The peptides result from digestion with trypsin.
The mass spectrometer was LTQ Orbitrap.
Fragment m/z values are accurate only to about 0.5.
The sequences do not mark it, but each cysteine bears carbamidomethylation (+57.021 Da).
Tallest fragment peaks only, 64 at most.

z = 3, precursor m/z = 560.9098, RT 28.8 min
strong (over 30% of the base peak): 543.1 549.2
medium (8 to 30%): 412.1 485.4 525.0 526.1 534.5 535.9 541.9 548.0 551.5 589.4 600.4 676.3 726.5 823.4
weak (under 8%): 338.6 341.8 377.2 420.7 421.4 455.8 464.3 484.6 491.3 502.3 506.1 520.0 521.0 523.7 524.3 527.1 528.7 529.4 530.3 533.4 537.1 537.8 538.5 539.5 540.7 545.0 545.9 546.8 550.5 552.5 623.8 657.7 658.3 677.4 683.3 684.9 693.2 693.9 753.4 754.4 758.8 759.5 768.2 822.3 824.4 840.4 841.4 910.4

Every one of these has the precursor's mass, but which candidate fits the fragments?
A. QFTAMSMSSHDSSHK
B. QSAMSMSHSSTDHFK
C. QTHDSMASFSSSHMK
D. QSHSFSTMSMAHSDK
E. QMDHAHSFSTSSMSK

Option C: QTHDSMASFSSSHMK.

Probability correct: 99%
Peak assignments: y7^2+ = 412.1, y4 = 502.3, y5 = 589.4, y11^2+ = 600.4, y6 = 676.3, y6 isotope = 677.4, y13^2+ = 726.5, y7 = 823.4, y7 isotope = 824.4, y8 = 910.4